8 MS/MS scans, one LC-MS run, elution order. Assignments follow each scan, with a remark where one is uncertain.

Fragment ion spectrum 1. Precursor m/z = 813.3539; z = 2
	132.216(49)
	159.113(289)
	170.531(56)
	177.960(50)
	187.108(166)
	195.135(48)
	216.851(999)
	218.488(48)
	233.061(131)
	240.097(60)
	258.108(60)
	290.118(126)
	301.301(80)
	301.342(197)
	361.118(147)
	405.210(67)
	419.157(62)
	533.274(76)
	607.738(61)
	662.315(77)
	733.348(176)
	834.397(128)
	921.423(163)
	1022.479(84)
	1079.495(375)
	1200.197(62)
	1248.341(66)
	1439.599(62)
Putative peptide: SVCEQGTSTAEQNSGK [0.99]
Mods: none; Precursor neutral mass: 1624.693 Da
Peaks accounted for: 159.11 a2 | 187.11 b2 | 233.06 int(CE) | 240.10 int(EQ-H2O) | 258.11 int(EQ) | 290.12 b3 | 361.12 int(CEQ) | 405.21 y4 | 419.16 b4 | 533.27 y5 | 662.32 y6 | 733.35 y7 | 834.40 y8 | 921.42 y9 | 1022.48 y10 | 1079.50 y11 | 1439.60 y14

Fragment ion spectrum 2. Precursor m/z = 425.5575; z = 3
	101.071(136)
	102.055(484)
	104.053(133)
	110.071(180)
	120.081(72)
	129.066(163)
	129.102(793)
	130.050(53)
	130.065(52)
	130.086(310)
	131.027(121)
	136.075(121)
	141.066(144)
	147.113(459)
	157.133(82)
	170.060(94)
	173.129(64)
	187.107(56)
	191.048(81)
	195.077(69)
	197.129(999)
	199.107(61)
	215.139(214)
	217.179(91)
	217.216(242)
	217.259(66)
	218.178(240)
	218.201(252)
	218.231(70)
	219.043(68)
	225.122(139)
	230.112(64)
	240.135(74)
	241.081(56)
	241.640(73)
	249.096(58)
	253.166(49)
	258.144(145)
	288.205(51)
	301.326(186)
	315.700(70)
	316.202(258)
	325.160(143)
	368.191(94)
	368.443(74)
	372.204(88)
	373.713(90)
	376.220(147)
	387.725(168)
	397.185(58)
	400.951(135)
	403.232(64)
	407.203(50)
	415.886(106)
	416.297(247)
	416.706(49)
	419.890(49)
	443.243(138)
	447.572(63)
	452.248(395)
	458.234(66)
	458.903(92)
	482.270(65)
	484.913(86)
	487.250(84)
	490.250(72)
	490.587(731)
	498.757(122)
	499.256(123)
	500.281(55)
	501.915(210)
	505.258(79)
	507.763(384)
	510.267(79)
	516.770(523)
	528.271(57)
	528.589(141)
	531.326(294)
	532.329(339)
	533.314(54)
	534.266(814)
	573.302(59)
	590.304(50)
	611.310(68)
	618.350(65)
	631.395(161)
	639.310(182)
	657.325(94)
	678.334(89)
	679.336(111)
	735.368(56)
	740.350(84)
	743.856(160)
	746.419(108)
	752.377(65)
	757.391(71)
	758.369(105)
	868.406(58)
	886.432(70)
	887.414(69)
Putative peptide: ELEERIETQK [0.99]
Mods: none; Precursor neutral mass: 1273.651 Da
Peaks accounted for: 101.07 Q immonium | 102.06 a1 | 129.10 y1-H2O | 130.09 y1-NH3 | 147.11 y1 | 215.14 a2 | 225.12 b2-H2O | 258.14 y2-NH3 | 376.22 y3 | 387.73 y6²⁺ | 419.89 parent-NH3³⁺ | 443.24 y7-H2O²⁺ | 452.25 y7²⁺ | 487.25 y4-H2O | 500.28 int(RIET) | 505.26 y4 | 507.76 y8-H2O²⁺ | 516.77 y8²⁺ | 573.30 y9²⁺ | 618.35 y5 | 639.31 b5-H2O | 657.33 b5

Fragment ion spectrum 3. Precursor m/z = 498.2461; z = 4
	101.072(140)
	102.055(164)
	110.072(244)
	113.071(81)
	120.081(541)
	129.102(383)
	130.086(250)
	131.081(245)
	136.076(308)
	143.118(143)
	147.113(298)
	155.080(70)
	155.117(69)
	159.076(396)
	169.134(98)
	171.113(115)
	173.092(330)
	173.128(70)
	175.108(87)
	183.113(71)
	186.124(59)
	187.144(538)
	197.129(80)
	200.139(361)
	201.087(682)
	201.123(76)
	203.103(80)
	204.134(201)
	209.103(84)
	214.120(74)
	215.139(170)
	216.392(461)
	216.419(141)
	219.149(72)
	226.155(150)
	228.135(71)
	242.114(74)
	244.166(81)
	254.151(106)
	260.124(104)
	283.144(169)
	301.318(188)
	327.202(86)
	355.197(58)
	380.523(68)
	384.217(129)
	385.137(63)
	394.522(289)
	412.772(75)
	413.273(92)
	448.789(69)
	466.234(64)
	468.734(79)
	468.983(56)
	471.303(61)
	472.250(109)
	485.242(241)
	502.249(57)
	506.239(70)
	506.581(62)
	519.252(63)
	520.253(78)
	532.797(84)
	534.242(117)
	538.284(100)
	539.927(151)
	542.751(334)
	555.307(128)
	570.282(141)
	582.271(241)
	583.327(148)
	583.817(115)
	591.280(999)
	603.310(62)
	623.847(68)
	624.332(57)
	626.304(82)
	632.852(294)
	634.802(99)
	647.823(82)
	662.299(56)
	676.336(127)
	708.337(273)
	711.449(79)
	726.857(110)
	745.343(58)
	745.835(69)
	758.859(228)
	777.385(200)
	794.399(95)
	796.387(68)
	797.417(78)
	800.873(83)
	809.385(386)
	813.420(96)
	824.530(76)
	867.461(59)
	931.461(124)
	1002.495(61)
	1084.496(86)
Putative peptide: TGTITTFEHAHNM(+15.99)RVMK [0.55] / TGTITTFEHAHNMRVM(+15.99)K [0.45]
These differ only in where the modification sits.
Precursor neutral mass: 1988.955 Da
Peaks accounted for for the leading candidate: 102.06 E immonium | 110.07 H immonium | 120.08 F immonium | 129.10 y1-H2O | 130.09 y1-NH3 | 131.08 a2 | 147.11 y1 | 159.08 b2 | 242.11 b3-H2O | 260.12 b3 | 355.20 b4-H2O | 380.52 y9³⁺ | 466.23 y7²⁺ | 506.24 y12³⁺ | 538.28 y9-CH4SO²⁺ | 539.93 y13³⁺ | 570.28 y9²⁺ | 634.80 y10²⁺ | 676.34 y11-CH4SO²⁺ | 708.34 y11²⁺ | 726.86 y12-CH4SO²⁺ | 758.86 y12²⁺ | 777.39 y13-CH4SO²⁺ | 794.40 y6 | 800.87 y13-NH3²⁺ | 809.39 y13²⁺ | 867.46 y7-CH4SO | 931.46 y7 | 1002.50 y8

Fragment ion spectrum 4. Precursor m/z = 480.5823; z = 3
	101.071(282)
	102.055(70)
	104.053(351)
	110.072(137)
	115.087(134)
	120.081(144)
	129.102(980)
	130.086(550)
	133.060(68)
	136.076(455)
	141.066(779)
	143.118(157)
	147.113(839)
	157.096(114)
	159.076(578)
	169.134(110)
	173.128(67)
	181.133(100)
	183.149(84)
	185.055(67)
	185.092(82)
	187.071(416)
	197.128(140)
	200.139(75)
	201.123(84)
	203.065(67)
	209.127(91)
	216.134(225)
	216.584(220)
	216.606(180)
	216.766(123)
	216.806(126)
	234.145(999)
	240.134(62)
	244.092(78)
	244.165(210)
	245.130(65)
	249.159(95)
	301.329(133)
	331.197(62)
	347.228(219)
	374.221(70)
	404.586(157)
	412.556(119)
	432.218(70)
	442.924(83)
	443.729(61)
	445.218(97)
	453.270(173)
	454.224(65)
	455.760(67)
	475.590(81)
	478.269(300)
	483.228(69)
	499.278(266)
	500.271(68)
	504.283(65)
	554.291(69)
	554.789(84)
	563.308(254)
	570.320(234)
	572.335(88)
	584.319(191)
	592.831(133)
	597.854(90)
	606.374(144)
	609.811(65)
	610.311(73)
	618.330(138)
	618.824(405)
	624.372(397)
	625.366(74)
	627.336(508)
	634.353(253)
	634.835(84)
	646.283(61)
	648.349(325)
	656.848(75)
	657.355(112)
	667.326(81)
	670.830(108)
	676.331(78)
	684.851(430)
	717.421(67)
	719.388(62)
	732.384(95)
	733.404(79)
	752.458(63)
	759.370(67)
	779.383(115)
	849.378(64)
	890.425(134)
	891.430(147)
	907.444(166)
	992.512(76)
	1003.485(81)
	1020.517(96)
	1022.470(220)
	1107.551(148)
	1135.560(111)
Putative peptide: ADQQSRYIMISK [0.99]
Mods: none; Precursor neutral mass: 1438.725 Da
Peaks accounted for: 101.07 Q immonium | 104.05 M immonium | 129.10 y1-H2O | 130.09 y1-NH3 | 136.08 Y immonium | 147.11 y1 | 159.08 a2 | 173.13 int(IS-CO) | 187.07 b2 | 201.12 int(IS) | 216.13 y2-H2O | 234.15 y2 | 244.09 int(DQ) | 245.13 int(IM) | 347.23 y3 | 455.76 y7²⁺ | 478.27 y4 | 499.28 y8²⁺ | 554.79 y9-NH3²⁺ | 563.31 y9²⁺ | 618.33 y10-H2O²⁺ | 618.82 y10-NH3²⁺ | 627.34 y10²⁺ | 676.33 y11-NH3²⁺ | 684.85 y11²⁺ | 849.38 b7

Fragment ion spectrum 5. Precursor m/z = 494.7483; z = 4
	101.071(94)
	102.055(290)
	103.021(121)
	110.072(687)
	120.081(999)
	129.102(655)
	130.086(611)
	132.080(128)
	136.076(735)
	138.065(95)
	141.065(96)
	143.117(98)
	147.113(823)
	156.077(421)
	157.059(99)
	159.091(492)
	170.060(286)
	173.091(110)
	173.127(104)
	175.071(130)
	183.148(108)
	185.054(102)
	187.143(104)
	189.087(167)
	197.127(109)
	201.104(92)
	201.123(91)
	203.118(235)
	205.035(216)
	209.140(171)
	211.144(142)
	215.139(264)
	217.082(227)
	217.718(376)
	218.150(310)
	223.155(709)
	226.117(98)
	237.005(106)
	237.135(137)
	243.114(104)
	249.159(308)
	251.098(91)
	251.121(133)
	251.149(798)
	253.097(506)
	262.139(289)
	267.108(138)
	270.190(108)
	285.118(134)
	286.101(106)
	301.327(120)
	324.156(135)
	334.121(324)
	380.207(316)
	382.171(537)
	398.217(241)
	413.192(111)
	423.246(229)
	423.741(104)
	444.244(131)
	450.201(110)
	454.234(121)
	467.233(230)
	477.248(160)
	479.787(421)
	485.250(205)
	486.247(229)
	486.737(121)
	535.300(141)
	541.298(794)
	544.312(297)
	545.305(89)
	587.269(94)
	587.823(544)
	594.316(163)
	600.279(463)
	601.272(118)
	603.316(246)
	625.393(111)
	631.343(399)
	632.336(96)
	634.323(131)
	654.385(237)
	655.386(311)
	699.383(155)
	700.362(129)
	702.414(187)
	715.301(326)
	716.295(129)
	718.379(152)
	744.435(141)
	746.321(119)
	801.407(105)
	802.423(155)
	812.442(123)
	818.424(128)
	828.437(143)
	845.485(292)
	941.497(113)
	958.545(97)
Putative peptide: HIFSDDSSELTIRNVDK [0.99]
Mods: none; Precursor neutral mass: 1974.964 Da
Peaks accounted for: 102.06 E immonium | 110.07 H immonium | 120.08 F immonium | 129.10 y1-H2O | 130.09 y1-NH3 | 147.11 y1 | 223.16 a2 | 251.15 b2 | 262.14 y2 | 380.21 b3-H2O | 398.22 b3 | 423.25 y7²⁺ | 467.23 b4-H2O | 479.79 y8²⁺ | 485.25 b4 | 535.30 y9-H2O²⁺ | 544.31 y9²⁺ | 587.82 y10²⁺ | 600.28 b5 | 631.34 y5 | 715.30 b6 | 744.44 y6 | 845.49 y7

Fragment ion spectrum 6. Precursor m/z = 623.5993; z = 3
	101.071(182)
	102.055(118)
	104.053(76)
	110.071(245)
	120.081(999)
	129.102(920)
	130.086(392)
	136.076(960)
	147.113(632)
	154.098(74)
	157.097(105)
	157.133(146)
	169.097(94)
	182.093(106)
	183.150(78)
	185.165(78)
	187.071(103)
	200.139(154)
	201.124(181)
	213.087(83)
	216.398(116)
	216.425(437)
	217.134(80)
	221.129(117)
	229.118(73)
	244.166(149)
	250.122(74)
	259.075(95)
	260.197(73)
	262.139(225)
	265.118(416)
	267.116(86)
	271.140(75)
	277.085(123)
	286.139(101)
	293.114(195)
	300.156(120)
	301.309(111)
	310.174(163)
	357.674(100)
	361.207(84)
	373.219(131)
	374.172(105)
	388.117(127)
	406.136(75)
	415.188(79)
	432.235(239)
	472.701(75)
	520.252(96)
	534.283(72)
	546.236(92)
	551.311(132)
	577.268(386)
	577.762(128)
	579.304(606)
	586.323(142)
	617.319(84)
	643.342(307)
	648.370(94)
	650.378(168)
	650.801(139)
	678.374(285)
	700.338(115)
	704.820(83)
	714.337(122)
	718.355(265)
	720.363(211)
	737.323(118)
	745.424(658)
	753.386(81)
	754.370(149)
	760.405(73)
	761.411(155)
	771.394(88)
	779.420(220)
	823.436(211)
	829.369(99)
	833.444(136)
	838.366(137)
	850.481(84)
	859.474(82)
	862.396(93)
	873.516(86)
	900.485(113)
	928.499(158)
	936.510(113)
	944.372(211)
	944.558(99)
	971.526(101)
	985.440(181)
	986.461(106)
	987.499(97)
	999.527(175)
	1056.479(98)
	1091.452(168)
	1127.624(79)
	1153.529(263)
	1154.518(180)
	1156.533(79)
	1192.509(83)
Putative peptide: YEEM(+15.99)FPAFTDSRECK [0.99]
Mods: oxidation on M4; Precursor neutral mass: 1867.776 Da
Peaks accounted for: 102.06 E immonium | 104.05 M immonium | 120.08 F immonium | 129.10 y1-H2O | 130.09 y1-NH3 | 136.08 Y immonium | 147.11 y1 | 250.12 y2 | 265.12 a2 | 293.11 b2 | 577.27 y10²⁺ | 650.80 y11²⁺ | 737.32 y6 | 838.37 y7 | 985.44 y8 | 1056.48 y9 | 1153.53 y10
Likely interfering peptide: EGLLLWCQRK, 2+, precursor 623.34. Ions: 187.07 b2 | 300.16 b3 | 534.28 y4 | 720.36 y5 | 833.44 y6

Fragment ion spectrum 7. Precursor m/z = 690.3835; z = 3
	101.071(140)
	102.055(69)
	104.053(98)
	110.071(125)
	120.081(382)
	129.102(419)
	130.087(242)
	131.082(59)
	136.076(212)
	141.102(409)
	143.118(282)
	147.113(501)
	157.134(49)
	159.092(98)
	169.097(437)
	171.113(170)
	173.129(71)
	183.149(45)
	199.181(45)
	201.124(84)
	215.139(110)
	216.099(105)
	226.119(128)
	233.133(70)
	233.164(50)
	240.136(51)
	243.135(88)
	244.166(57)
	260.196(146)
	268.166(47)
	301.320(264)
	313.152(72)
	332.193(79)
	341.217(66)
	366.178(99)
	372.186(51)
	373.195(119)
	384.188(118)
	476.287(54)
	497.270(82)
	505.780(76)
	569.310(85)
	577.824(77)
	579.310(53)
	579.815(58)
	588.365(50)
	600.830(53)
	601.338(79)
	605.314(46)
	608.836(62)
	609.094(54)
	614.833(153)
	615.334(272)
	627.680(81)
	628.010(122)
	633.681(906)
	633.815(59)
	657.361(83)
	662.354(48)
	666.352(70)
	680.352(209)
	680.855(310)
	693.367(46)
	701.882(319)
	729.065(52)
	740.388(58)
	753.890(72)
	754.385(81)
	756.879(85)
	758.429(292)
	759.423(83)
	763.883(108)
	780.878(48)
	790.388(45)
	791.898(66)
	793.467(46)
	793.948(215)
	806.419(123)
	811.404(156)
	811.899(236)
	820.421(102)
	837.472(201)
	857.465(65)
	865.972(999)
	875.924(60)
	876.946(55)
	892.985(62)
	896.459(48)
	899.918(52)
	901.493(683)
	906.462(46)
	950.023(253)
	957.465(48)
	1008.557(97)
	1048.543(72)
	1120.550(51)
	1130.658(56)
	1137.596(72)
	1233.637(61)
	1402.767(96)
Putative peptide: VAPAGSAISNASGERLSQLLK [0.99]
Mods: none; Precursor neutral mass: 2068.129 Da
Peaks accounted for: 101.07 Q immonium | 102.06 E immonium | 129.10 y1-H2O | 130.09 y1-NH3 | 143.12 a2 | 147.11 y1 | 171.11 b2 | 216.10 int(AGS) | 226.12 int(PAG) | 240.14 int(APA) | 260.20 y2 | 268.17 b3 | 313.15 int(PAGS) | 384.19 int(PAGSA) | 497.27 int(PAGSAI) | 588.37 y5 | 633.68 y19³⁺ | 657.36 y20³⁺ | 693.37 y13-NH3²⁺ | 701.88 y13²⁺ | 758.43 y14²⁺ | 793.95 y15²⁺ | 837.47 y16²⁺ | 857.47 y17-NH3²⁺ | 865.97 y17²⁺ | 892.99 y18-NH3²⁺ | 896.46 b19-H2O²⁺ | 901.49 y18²⁺ | 950.02 y19²⁺ | 1130.66 y10 | 1402.77 y13

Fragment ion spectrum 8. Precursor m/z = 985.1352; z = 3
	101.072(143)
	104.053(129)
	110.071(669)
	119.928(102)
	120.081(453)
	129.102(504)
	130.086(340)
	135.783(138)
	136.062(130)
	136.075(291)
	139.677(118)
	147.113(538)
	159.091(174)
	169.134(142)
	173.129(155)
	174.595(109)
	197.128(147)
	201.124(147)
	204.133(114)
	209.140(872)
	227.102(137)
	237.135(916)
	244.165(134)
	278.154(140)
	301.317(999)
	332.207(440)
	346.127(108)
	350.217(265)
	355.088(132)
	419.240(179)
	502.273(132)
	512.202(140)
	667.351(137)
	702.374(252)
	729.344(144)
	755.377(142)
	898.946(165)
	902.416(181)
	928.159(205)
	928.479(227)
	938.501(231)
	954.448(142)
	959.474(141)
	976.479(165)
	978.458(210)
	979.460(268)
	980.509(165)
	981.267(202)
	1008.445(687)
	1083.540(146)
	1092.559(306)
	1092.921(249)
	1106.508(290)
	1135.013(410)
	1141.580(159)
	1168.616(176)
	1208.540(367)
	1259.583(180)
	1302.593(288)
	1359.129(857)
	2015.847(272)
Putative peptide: HVLSTFGPVPEFSGATVERVSEDMCMK [0.90]
Mods: none; Precursor neutral mass: 2952.384 Da
Peaks accounted for: 104.05 M immonium | 110.07 H immonium | 120.08 F immonium | 129.10 y1-H2O | 130.09 y1-NH3 | 147.11 y1 | 169.13 int(PV-CO) | 173.13 int(LS-CO) | 197.13 int(PV) | 201.12 int(LS) | 209.14 a2 | 227.10 int(PE) | 237.14 b2 | 278.15 y2 | 332.21 b3-H2O | 350.22 b3 | 419.24 b4-H2O | 512.20 y4 | 667.35 b6-H2O | 928.48 b18²⁺ | 938.50 b9 | 979.46 parent-NH3³⁺ | 1008.45 y18²⁺ | 1106.51 y20²⁺ | 1135.01 y21²⁺ | 1208.54 y22²⁺ | 1302.59 y24²⁺ | 1359.13 y25²⁺

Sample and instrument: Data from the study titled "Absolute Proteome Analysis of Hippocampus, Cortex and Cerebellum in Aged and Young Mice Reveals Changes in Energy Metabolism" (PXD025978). Derived from Mus musculus. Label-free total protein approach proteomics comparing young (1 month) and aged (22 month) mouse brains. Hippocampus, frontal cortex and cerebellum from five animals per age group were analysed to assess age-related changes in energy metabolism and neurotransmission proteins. The digest was prepared with trypsin. Instrument: Q Exactive HF (fragmentation by HCD).